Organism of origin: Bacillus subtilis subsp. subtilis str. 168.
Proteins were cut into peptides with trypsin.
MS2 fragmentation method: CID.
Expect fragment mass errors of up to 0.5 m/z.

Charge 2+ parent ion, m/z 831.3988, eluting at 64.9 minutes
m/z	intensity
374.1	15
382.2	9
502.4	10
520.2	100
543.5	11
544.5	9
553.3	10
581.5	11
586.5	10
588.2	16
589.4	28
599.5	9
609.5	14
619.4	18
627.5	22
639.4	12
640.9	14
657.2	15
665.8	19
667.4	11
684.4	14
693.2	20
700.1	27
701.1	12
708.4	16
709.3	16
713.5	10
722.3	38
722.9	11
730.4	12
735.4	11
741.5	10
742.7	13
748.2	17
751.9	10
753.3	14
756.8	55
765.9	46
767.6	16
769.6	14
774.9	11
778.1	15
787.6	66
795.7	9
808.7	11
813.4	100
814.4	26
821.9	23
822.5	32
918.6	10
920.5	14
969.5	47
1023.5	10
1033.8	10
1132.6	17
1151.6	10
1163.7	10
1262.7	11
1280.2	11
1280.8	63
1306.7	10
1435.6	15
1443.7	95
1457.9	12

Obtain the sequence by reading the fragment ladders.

Given a precursor m/z of 831.3988 and a charge of 2+, the neutral mass equals 1660.783 Da.

Here is the y series, read from the C-terminus and starting from water plus a proton (19.018):
y ion 382.2: +363.2 = a stretch of undetermined residues
y ion 639.4: +257.2 = a gap, perhaps A + W, or C(+57.02) + P, or E + K/Q, or R + T
y ion 753.3: +113.9 = N
y ion 969.5: +216.2 = a gap, perhaps D + T, or E + S
y ion 1132.6: +163.1 = Y
y ion 1306.7: +174.1 = a gap consistent with S + S
y ion 1435.6: +128.9 = E
Delta (MH+ - last y): 226.2 = a gap, perhaps E + P, or L/I + L/I

With a proton (1.007) as the starting point, the b ladder from the N-terminus reads:
b ion 693.2: +692.2 = a stretch of undetermined residues
b ion 1023.5: +330.3 = a stretch of undetermined residues
b ion 1151.6: +128.1 = K/Q
b ion 1280.8: +129.2 = E
b ion 1443.7: +162.9 = Y
From the last b ion up to MH+ less water: 200.1 = a gap, perhaps A + E, or L/I + S, or T + V

Reading, N- to C-terminus: {226.2}E{174.1}Y{216.2}N(K/Q)EY{200.1} (unresolved stretches are given as masses).

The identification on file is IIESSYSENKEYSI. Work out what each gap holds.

II weighs 226.168, for the gap of 226.2.
SS weighs 174.064, for the gap of 174.1.
SE weighs 216.075, for the gap of 216.2.
SI weighs 200.116, for the gap of 200.1.
Total: 1660.783 Da calculated, 1660.783 Da from the precursor.

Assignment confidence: very strong, 99%
Annotation: y3 at 382.2; a5 at 502.4; y5 at 639.4; b6 at 693.2; b12(2+) at 722.3; y6-H2O at 735.4; y6 at 753.3; b13(2+) or y13-H2O(2+) at 765.9; y13(2+) at 774.9; parent-H2O(2+) at 822.5; y8 at 969.5; b9 at 1023.5; y9 at 1132.6; b10 at 1151.6; b11-H2O at 1262.7; b11 at 1280.8; y11 at 1306.7; y12 at 1435.6; b12 at 1443.7